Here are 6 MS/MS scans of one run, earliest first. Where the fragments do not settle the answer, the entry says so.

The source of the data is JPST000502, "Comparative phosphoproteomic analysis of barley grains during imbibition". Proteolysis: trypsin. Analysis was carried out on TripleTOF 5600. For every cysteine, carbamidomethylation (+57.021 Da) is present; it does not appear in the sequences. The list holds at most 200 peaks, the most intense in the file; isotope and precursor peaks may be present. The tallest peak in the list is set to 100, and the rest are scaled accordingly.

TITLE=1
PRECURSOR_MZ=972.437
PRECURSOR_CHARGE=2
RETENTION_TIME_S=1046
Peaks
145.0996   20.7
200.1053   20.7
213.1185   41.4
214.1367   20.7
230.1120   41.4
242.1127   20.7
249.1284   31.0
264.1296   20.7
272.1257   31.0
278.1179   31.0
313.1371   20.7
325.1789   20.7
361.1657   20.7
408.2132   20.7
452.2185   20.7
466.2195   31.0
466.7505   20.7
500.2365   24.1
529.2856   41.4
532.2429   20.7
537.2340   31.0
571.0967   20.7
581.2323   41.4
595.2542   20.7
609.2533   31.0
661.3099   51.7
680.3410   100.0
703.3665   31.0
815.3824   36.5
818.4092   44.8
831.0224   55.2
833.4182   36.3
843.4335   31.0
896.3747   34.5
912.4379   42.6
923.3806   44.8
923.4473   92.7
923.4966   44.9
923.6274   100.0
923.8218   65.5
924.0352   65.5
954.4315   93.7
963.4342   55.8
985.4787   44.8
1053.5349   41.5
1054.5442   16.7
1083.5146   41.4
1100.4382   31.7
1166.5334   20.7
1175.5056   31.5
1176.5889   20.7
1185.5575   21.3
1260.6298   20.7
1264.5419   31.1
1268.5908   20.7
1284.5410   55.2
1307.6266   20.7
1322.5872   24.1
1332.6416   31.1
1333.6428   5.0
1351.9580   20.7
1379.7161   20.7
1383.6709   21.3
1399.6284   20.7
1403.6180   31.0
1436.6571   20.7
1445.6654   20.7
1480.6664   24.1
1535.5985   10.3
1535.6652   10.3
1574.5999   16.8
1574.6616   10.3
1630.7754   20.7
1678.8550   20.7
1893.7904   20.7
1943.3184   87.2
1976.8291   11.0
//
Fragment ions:
  680.3410 y7
  923.4473 precursor-H3PO4²⁺
  963.4342 precursor-H2O²⁺
  985.4787 y10
  1264.5419 b12
  1322.5872 y13
  1480.6664 y15
  1535.6652 b15
  1574.6616 b16-H2O
Likeliest peptide: SQTFGTGIS(ph)PAHPSSGHPV [moderate, 80%] / S(ph)QTFGTGISPAHPSSGHPV [very low, 10%]
The peaks do not settle the modification site.
Observed mass: 1942.859 Da

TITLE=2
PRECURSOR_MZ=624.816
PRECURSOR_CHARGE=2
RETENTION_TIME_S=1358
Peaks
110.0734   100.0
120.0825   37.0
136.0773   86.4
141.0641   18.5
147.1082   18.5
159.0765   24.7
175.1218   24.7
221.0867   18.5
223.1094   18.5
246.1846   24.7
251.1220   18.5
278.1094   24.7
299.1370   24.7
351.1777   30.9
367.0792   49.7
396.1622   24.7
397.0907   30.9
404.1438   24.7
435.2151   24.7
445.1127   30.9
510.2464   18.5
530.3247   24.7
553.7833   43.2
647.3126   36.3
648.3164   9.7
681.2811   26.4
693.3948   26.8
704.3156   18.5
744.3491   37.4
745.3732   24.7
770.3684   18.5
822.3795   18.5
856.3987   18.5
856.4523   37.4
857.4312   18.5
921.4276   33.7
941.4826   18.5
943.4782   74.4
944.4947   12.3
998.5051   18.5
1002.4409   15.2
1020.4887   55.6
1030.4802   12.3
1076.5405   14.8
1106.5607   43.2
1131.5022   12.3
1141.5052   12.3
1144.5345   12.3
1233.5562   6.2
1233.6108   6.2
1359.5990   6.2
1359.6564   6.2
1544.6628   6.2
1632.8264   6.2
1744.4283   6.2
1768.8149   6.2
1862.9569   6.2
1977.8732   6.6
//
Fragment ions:
  136.0773 imm Y
  943.4782 y8
  553.7833 y9²⁺
  1106.5607 y9
  856.4523 y7
  693.3948 y6
  530.3247 y5
  246.1846 y2
Likeliest peptide: AAYSYYNVAVK [high, 90%]
PTMs: none
Matched intensity: 25%
Bonds covered: 6 of 10
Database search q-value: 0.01
Observed mass: 1247.617 Da

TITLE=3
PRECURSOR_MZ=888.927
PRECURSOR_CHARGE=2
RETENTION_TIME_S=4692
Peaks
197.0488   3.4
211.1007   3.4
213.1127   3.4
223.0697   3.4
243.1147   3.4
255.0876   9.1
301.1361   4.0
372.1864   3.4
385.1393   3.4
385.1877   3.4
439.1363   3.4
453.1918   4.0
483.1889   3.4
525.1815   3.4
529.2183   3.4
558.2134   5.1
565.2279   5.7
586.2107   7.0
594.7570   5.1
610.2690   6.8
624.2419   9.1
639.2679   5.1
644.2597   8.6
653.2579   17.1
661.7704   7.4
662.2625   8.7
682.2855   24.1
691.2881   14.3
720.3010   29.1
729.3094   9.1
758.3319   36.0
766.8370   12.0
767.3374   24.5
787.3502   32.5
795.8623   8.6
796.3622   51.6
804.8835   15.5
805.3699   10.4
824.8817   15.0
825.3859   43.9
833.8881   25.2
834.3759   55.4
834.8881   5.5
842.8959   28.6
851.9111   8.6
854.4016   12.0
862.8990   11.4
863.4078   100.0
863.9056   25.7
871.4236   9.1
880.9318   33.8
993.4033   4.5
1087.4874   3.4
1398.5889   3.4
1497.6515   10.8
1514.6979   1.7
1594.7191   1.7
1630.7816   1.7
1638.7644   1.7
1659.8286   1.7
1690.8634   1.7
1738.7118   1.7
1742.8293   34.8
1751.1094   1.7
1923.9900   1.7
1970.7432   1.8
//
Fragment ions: none made
Likeliest peptide: none found
Observed mass: 1775.839 Da

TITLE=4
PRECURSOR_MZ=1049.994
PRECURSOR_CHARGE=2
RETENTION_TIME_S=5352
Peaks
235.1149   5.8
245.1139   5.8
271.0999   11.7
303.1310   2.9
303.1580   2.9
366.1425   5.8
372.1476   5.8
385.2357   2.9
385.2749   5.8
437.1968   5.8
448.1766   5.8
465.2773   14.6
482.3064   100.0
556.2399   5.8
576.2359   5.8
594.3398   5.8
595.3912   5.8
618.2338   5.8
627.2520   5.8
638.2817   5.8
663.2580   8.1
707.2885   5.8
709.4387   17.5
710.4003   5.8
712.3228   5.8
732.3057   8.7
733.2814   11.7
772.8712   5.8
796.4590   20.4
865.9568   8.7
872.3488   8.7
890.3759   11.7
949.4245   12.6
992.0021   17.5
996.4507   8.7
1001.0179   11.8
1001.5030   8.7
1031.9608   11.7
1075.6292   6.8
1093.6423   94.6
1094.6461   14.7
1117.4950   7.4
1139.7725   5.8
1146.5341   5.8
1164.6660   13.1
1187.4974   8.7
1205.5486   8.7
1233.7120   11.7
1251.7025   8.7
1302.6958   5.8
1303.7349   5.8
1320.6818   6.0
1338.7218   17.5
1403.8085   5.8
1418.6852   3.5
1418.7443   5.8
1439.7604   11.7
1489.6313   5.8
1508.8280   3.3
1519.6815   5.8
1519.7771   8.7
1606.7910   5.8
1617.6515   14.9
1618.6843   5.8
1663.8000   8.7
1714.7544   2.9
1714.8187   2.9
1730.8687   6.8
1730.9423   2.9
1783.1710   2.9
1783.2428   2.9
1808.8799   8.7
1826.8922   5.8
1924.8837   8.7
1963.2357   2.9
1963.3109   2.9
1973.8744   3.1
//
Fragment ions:
  482.3064 y4
  1093.6423 y10
  796.4590 y7
  709.4387 y6
  1338.7218 y13
  1617.6515 b16
  1094.6461 y10 iso1
  465.2773 y4-NH3
  1164.6660 y11
  1001.0179 precursor-H3PO4²⁺
  271.0999 b3-H2O
  1233.7120 y12-H2O
  1439.7604 y14
  1205.5486 b13-H3PO4
  1251.7025 y12
  1663.8000 y16
  1924.8837 b19
  1075.6292 y10-H2O
  595.3912 y5
  1519.6815 b16-H3PO4
  1606.7910 y15
  1826.8922 b19-H3PO4
  1508.8280 y15-H3PO4
  1714.7544 b17
Likeliest peptide: NSSFGS(ph)TSSAPSLSNLPPIR [moderate, 65%] / NSS(ph)FGSTSSAPSLSNLPPIR [very low, 10%] / NS(ph)SFGSTSSAPSLSNLPPIR [very low, 10%] / NSSFGST(ph)SSAPSLSNLPPIR [very low, 10%]
The peaks do not settle the modification site.
Observed mass: 2097.973 Da

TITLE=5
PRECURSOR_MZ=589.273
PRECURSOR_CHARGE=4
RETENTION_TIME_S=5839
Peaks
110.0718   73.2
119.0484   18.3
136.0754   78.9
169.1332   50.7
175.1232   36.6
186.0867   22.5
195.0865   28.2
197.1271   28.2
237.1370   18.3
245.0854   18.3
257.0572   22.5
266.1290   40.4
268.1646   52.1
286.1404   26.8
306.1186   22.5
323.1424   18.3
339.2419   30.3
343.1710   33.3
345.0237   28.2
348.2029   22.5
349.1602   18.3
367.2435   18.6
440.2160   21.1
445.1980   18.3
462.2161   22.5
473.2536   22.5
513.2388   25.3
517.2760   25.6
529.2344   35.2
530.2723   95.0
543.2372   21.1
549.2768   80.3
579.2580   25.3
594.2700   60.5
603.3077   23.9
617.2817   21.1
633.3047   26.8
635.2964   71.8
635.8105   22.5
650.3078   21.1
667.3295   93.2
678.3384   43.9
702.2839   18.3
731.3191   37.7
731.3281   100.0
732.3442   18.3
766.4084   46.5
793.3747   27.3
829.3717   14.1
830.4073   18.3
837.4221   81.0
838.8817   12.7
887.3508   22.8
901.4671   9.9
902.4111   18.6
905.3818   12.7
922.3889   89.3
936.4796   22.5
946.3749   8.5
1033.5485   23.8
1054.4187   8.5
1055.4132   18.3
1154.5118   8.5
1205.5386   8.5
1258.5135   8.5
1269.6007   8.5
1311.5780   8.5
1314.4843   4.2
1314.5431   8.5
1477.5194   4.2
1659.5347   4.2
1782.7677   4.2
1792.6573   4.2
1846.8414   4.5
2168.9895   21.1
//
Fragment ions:
  731.3281 y7
  530.2723 y6-CH4SO
  667.3295 y7-CH4SO
  922.3889 b9
  549.2768 y11²⁺
  136.0754 imm Y
  110.0718 imm H
  635.2964 y13²⁺
  594.2700 y6
  268.1646 internal PVA
  678.3384 b7
  793.3747 b8
  286.1404 internal AVD
  579.2580 b6
  603.3077 y13-CH4SO²⁺
  1033.5485 y11-CH4SO
  186.0867 b2
  543.2372 b10²⁺
  2168.9895 y21
  830.4073 y8
  838.8817 y16²⁺
  905.3818 b9-NH3
  1269.6007 y13
  1846.8414 y18
Likeliest peptide: GQQGHAVDEYGDPVAVHGSM(ox)GAR [high, 90%]
PTMs: oxidation on M20
Matched intensity: 50%
Bonds covered: 11 of 22
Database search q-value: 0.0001
Observed mass: 2353.063 Da

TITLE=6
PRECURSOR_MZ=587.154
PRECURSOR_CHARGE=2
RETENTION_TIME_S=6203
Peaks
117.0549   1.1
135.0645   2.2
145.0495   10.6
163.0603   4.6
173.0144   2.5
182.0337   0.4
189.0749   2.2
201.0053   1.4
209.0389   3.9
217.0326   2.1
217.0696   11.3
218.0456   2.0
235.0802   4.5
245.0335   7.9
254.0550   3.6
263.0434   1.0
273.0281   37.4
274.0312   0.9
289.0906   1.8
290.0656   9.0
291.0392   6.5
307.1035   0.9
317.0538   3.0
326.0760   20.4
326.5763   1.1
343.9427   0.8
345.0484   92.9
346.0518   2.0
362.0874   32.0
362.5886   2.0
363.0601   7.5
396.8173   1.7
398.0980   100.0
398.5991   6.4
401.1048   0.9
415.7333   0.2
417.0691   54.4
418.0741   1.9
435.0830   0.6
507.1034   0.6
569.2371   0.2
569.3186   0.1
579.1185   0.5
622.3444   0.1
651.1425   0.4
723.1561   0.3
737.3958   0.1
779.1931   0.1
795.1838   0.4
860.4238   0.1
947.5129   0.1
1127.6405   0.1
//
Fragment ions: none made
Likeliest peptide: no confident match
Observed mass: 1172.293 Da